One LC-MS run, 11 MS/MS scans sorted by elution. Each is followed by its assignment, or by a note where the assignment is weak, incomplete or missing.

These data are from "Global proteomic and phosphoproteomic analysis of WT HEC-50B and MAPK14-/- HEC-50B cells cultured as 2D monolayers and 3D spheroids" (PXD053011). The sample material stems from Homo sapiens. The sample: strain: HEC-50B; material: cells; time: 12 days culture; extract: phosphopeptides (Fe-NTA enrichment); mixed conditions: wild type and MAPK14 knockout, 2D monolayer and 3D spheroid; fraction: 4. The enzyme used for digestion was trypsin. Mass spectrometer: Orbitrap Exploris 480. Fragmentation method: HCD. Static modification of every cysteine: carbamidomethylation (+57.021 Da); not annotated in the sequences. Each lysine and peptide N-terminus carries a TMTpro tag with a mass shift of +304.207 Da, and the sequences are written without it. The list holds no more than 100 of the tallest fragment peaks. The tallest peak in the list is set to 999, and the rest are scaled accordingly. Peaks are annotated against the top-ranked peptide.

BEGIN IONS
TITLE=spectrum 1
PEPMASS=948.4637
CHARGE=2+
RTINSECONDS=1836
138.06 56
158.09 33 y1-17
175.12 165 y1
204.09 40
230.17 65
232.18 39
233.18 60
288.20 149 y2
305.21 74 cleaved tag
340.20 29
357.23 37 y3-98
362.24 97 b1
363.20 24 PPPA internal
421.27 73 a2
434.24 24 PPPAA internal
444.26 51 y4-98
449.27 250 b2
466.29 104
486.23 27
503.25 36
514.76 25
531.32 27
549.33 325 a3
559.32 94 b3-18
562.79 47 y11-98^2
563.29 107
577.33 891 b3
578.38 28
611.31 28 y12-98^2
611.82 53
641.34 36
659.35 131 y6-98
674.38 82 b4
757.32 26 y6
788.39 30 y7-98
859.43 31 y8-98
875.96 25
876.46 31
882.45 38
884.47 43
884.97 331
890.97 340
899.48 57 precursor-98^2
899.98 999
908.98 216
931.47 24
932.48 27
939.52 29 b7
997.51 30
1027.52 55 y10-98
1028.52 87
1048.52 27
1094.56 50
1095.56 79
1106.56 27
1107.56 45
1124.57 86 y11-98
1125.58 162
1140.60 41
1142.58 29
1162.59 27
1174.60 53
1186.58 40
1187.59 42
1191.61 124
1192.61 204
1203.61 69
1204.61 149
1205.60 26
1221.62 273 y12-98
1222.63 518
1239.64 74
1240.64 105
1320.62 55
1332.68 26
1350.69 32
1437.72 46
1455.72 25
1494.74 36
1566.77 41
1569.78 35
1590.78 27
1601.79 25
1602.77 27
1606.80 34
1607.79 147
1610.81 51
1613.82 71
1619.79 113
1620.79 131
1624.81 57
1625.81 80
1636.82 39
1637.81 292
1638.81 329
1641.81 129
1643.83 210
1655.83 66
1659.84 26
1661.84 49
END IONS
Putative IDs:
1. GSQPPPAAESQSS[Phospho]LR (confidence 85%)
2. GSQPPPAAESQS[Phospho]SLR (confidence 10%)
The doubt is over which residue is modified.
Precursor mass error: +0.9 ppm
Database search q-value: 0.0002
Organism: Homo sapiens
Observed mass: 1894.913 Da
Stretches of unproven order: P5-A7, A8-E9, S10-S13

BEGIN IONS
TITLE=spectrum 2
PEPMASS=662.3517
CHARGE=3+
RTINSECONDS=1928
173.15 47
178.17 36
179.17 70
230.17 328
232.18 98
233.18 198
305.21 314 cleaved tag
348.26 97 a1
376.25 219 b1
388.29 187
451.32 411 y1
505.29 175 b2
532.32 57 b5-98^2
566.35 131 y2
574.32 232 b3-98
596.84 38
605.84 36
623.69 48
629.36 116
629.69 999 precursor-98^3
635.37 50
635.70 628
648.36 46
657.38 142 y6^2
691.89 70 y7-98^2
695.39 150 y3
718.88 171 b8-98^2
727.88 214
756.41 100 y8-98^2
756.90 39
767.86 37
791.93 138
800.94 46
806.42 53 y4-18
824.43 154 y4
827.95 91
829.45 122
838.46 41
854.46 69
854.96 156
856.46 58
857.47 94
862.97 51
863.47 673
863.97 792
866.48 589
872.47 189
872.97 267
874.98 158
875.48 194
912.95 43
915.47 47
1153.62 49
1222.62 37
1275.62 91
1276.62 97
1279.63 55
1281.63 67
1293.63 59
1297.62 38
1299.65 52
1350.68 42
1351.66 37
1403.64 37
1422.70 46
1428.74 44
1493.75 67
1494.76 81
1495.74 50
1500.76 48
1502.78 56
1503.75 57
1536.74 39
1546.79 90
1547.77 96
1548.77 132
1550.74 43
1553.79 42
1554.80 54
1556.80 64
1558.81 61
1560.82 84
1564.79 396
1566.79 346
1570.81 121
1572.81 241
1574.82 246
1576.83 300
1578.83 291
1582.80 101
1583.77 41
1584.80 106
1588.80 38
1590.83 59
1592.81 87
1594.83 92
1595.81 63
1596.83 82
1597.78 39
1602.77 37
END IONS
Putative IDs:
1. AES[Phospho]GKEEDK (confidence 99%)
Precursor mass error: -0.2 ppm
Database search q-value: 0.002
Organism: Homo sapiens
Observed mass: 1984.033 Da
Stretches of unproven order: G4-K5

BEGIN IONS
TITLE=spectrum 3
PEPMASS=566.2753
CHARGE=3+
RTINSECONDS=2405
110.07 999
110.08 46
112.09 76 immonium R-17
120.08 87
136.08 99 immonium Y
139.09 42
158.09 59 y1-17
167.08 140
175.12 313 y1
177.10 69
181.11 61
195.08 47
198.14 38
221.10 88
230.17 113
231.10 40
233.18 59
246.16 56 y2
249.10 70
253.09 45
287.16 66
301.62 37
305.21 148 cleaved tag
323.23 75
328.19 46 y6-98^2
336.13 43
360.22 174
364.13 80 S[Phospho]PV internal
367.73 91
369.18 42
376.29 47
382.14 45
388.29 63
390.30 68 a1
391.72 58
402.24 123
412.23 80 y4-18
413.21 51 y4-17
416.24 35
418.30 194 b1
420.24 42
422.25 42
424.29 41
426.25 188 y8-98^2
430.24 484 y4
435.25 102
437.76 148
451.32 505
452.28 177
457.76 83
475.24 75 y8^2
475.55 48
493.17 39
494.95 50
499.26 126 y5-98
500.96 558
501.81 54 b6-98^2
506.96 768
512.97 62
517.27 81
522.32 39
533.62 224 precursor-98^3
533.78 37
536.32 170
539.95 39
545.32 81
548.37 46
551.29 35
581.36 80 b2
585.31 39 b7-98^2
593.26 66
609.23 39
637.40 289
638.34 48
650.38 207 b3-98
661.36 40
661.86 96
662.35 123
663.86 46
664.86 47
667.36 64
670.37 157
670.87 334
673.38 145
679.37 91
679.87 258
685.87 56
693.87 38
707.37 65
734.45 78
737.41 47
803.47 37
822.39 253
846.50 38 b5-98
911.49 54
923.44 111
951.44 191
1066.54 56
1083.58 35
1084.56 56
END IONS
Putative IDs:
1. IYS[Phospho]PVRS[Phospho]PSAR (confidence 99%)
Precursor mass error: -1.8 ppm
Organism: Homo sapiens
Observed mass: 1695.804 Da
Stretches of unproven order: P4-S7, P8-S9

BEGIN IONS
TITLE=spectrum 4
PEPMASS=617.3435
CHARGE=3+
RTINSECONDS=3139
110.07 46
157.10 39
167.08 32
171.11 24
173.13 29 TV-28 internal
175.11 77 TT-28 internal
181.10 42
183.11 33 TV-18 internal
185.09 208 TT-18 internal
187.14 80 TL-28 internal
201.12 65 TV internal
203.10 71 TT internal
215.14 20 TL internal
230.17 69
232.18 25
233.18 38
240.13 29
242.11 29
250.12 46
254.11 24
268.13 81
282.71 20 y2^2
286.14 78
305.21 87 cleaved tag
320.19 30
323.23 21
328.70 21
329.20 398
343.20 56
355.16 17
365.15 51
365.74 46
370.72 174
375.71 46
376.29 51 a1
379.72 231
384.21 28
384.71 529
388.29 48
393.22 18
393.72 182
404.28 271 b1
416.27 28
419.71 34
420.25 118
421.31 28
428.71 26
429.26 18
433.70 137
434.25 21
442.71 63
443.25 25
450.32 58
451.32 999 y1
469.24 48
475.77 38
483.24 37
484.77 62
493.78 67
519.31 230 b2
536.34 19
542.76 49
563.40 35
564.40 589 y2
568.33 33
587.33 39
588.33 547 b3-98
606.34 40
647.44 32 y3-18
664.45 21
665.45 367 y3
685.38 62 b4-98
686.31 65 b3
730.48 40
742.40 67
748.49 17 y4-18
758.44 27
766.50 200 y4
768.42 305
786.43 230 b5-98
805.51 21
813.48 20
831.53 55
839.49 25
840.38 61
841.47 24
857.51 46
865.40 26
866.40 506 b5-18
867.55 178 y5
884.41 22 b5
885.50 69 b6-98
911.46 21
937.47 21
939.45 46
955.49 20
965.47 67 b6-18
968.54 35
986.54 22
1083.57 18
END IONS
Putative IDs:
1. VDS[Phospho]PTVTTTLK (confidence 99%)
Precursor mass error: -0.4 ppm
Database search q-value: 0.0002
Organism: Homo sapiens
Observed mass: 1849.009 Da
Stretches of unproven order: P4-T5

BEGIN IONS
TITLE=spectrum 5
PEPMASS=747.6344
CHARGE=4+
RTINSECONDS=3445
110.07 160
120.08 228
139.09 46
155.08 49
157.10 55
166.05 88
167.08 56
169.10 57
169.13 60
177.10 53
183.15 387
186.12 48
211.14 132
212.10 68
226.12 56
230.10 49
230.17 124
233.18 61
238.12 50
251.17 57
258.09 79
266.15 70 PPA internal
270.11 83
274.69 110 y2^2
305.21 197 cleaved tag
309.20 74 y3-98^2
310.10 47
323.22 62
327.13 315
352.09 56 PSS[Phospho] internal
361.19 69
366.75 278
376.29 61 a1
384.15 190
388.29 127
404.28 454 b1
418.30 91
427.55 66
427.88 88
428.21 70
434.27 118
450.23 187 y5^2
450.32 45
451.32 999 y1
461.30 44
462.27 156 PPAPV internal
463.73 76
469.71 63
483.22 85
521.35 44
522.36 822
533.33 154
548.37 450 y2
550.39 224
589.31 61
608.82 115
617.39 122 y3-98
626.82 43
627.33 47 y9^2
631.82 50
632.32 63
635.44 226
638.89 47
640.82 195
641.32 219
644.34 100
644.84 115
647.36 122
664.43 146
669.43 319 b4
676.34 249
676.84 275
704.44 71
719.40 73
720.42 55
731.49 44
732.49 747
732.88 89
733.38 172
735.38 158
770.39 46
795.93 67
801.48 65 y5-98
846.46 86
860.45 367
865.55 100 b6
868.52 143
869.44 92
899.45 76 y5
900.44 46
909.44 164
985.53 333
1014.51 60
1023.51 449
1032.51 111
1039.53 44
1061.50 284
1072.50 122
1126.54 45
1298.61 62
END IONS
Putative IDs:
1. VPPAPVPCPPPS[Phospho]PGPSAVPSS[Phospho]PK (confidence 80%)
2. VPPAPVPCPPPSPGPS[Phospho]AVPSS[Phospho]PK (confidence 10%)
The doubt is over which residue is modified.
Organism: Homo sapiens
Observed mass: 2986.508 Da

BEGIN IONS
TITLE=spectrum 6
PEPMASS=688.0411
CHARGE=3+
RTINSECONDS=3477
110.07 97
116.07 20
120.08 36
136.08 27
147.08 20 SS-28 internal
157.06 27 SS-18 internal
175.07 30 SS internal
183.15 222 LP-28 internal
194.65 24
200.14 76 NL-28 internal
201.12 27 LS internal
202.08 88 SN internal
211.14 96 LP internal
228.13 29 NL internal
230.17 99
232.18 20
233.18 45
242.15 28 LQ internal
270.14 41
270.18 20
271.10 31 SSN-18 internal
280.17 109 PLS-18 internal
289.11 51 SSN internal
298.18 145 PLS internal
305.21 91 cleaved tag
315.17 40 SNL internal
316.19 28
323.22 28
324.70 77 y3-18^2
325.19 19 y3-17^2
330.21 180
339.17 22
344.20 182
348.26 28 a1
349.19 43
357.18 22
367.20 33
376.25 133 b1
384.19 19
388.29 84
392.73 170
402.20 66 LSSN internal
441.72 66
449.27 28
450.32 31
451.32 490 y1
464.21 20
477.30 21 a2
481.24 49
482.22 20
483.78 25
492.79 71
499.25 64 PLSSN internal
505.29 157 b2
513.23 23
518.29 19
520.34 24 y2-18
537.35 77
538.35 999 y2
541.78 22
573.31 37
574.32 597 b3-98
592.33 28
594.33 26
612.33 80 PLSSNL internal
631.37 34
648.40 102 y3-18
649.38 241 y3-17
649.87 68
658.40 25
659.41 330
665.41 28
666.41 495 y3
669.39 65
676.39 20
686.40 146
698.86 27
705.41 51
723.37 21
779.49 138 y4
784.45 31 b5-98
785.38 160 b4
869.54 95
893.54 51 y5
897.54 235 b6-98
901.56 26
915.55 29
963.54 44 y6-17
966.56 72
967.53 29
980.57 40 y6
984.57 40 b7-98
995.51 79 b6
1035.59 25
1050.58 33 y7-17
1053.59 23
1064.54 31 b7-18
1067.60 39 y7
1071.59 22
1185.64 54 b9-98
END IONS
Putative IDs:
1. AES[Phospho]LPLSSNLQSK (confidence 99%)
Precursor mass error: +0.5 ppm
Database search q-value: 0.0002
Organism: Homo sapiens
Observed mass: 2061.101 Da
Stretches of unproven order: S3-L4, P5-L6

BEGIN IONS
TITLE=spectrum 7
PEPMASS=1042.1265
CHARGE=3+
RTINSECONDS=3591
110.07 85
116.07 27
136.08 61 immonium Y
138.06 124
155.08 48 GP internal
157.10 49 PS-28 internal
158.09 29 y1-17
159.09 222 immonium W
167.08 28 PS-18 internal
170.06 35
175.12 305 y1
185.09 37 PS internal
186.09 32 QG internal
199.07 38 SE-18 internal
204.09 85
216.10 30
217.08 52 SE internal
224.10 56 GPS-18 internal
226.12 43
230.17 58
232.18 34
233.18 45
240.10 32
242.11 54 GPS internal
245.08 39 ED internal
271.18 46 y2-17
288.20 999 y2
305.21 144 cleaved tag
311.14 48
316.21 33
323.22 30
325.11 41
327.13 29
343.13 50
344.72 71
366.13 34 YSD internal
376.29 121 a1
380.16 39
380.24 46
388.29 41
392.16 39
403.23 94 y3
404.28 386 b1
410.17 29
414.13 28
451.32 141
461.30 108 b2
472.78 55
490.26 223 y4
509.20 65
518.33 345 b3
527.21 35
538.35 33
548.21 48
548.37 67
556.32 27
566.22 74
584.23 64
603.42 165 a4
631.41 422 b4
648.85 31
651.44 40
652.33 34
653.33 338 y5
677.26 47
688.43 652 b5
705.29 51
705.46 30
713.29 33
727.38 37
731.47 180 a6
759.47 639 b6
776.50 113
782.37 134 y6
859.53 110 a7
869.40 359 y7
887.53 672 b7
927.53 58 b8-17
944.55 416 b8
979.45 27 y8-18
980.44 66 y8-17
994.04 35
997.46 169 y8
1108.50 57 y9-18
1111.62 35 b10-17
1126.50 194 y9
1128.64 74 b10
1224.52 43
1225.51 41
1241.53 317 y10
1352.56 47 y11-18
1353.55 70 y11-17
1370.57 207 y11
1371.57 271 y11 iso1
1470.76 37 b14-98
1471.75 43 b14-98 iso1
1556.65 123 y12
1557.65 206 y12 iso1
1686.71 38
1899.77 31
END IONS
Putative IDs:
1. VGGLGAQGPSGS[Phospho]SEWEDEQSEYSDIR (confidence 55%)
2. VGGLGAQGPSGSS[Phospho]EWEDEQSEYSDIR (confidence 40%)
The doubt is over which residue is modified.
Organism: Homo sapiens
Observed mass: 3123.358 Da

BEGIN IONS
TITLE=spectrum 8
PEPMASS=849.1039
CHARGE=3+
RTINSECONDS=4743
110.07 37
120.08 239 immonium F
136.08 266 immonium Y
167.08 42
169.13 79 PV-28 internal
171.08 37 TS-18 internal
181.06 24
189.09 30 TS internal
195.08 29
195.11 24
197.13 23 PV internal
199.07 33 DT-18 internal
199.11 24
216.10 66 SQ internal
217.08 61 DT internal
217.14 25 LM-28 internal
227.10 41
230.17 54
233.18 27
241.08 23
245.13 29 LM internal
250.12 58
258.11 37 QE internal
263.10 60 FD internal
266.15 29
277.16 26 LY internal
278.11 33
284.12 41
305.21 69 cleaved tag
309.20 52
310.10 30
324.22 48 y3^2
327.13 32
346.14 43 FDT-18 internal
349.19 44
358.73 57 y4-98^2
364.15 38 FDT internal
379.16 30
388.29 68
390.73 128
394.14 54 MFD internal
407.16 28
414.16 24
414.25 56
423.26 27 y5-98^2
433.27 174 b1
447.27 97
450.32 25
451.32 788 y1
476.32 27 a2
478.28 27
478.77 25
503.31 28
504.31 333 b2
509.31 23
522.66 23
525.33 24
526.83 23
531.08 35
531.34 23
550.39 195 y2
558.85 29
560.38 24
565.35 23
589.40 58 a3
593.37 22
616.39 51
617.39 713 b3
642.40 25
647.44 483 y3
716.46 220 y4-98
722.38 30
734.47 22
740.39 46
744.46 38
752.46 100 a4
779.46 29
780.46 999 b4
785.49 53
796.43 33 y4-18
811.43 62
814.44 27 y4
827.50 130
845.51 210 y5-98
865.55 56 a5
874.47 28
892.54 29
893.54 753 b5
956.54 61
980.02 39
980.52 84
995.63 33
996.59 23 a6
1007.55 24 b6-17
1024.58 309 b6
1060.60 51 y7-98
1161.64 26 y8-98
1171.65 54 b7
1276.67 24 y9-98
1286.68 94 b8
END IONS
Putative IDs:
1. QALYLMFDTSQES[Phospho]PVK (confidence 99%)
Precursor mass error: +2.6 ppm
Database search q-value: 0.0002
Organism: Homo sapiens
Observed mass: 2544.290 Da
Stretches of unproven order: T9-E12

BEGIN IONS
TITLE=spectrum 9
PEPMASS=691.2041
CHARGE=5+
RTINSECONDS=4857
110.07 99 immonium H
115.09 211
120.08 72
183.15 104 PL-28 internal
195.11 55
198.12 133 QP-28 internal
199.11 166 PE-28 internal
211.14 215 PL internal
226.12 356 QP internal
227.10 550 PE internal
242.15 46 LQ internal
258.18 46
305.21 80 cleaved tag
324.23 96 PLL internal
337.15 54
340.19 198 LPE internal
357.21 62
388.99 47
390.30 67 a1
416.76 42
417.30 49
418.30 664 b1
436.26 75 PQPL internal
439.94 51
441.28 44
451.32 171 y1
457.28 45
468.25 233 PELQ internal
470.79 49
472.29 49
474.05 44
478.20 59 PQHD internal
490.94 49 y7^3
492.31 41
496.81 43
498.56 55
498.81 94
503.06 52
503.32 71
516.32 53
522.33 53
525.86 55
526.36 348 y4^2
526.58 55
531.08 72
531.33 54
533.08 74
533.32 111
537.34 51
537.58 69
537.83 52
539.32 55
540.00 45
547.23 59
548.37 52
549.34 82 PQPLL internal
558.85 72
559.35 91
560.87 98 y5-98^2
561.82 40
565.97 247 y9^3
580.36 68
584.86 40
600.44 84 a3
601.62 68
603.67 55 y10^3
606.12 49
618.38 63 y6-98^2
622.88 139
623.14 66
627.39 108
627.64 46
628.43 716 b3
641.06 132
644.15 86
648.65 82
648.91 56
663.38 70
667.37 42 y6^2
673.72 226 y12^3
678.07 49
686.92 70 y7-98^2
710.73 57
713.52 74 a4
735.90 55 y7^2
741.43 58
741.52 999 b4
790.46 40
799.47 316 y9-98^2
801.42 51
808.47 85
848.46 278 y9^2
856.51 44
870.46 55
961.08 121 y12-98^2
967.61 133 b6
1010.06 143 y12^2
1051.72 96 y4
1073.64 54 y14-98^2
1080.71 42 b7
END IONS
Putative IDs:
1. LPLLPELQPQPLLPQHDS[Phospho]PAKK (confidence 99%)
Precursor mass error: +0.5 ppm
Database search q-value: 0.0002
Organism: Homo sapiens
Observed mass: 3450.984 Da
Stretches of unproven order: P2-L3, P5-E6, Q8-Q10, P11-L12, P14-Q15, D17-S18, P19-K21

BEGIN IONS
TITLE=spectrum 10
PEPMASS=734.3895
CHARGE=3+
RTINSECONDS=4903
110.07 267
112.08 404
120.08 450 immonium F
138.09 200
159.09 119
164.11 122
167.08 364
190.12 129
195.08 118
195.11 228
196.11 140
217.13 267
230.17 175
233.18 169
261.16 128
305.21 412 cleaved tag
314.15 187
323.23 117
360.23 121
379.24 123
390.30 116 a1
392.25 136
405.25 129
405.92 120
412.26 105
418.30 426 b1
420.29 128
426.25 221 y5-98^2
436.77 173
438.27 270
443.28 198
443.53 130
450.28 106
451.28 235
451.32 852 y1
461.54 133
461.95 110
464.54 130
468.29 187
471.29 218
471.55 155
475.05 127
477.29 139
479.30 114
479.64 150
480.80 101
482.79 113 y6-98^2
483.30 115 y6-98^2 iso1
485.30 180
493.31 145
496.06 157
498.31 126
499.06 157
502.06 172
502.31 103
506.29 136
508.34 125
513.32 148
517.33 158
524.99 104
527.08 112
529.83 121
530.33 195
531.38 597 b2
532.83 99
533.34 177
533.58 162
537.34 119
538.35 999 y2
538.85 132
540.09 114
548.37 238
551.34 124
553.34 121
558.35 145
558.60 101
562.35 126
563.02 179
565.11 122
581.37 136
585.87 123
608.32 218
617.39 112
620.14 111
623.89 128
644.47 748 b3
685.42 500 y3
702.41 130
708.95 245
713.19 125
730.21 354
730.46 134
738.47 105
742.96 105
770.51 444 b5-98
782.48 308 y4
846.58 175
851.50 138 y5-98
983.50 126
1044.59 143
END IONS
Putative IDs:
1. LLLGS[Phospho]PSSLS[Phospho]PFSK (confidence 95%)
Precursor mass error: +1.1 ppm
Organism: Homo sapiens
Observed mass: 2200.147 Da
Stretches of unproven order: G4-S10

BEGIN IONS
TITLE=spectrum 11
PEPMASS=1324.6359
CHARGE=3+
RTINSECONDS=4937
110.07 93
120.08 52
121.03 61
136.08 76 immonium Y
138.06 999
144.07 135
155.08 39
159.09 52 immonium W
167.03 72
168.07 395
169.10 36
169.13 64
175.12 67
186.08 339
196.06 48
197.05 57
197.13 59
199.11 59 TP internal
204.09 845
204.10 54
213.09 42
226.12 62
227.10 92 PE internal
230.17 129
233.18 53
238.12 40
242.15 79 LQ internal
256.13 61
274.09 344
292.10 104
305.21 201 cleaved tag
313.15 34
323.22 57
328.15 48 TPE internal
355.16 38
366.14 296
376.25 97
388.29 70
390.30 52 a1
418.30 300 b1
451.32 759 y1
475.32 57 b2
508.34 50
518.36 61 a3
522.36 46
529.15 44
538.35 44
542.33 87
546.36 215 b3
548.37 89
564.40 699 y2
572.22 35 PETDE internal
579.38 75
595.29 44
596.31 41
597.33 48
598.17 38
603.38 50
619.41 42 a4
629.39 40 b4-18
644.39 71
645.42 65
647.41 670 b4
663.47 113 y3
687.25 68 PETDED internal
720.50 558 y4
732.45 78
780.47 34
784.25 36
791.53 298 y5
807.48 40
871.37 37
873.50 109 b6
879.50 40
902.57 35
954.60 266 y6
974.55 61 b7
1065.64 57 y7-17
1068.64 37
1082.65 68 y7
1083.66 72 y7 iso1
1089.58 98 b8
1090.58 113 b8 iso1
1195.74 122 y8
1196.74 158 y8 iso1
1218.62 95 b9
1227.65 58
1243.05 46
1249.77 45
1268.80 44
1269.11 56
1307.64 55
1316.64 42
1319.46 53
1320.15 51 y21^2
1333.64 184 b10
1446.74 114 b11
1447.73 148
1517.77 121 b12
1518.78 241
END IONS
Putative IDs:
1. LGATPETDEDLAWDSDNDS[Phospho]SSSVLQYAGVLK (confidence 20%)
2. LGATPETDEDLAWDS[Phospho]DNDSSSSVLQYAGVLK (confidence 20%)
3. LGATPETDEDLAWDSDNDSS[Phospho]SSVLQYAGVLK (confidence 20%)
4. LGATPETDEDLAWDSDNDSSS[Phospho]SVLQYAGVLK (confidence 20%)
5. something unlisted (confidence 20%)
The doubt is over which residue is modified.
Organism: Homo sapiens
Observed mass: 3970.886 Da